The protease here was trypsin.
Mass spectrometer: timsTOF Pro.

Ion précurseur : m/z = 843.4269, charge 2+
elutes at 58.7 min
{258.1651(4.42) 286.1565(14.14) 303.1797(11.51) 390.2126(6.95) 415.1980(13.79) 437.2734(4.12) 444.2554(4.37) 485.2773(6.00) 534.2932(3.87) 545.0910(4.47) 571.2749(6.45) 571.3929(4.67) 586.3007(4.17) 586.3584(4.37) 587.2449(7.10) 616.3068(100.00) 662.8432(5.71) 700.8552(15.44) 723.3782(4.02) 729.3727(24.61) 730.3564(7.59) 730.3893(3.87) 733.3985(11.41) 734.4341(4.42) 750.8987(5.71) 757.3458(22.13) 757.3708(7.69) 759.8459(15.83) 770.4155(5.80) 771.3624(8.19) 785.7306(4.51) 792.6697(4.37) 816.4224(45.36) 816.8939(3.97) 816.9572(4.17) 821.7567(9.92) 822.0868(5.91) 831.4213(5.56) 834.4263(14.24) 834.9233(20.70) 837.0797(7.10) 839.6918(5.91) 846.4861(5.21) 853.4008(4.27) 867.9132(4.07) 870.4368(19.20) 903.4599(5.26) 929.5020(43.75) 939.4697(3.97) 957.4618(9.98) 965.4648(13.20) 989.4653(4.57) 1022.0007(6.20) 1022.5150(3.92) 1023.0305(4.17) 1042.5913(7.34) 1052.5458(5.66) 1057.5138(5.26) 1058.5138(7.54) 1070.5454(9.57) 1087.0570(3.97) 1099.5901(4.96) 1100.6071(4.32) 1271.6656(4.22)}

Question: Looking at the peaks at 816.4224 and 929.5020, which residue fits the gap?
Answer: That is a gap of 113.0796, so it matches leucine or isoleucine (L/I) (residue mass 113.0841).

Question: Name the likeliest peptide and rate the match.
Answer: WVEGDGILSLPEGTGR, 0.99

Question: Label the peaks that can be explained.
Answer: 390.21 [y4] | 616.31 [y6] | 816.42 [y8] | 929.50 [y9] | 1042.59 [y10] | 1099.59 [y11] | 1271.67 [y13] | 700.86 [y14^2] | 286.16 [b2] | 415.20 [b3] | 587.24 [b5] | 757.35 [b7] | 870.44 [b8] | 957.46 [b9] | 1070.55 [b10] | 939.47 [b9-18] | 1052.55 [b10-18] | 258.17 [a2] | 834.43 [prec-18^2] | 834.92 [prec-17^2]